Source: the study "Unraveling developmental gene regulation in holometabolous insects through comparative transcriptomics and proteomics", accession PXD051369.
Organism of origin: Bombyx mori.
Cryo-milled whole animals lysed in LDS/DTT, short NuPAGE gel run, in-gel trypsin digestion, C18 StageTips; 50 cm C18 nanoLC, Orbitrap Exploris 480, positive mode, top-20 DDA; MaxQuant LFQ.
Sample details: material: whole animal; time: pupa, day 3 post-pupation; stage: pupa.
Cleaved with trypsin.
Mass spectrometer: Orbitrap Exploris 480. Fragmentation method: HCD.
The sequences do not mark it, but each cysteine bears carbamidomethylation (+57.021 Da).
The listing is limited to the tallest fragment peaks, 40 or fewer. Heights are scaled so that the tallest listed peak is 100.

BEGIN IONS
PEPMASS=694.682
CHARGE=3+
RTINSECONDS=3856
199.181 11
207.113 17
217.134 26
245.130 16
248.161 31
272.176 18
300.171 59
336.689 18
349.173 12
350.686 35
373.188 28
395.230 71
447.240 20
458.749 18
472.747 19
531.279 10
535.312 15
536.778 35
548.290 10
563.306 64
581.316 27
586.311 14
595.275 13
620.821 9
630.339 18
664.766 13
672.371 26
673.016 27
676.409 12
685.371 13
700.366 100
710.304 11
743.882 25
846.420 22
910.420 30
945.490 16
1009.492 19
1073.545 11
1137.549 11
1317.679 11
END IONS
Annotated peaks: none
Interpretation: unassigned
Precursor neutral mass: 2081.024 Da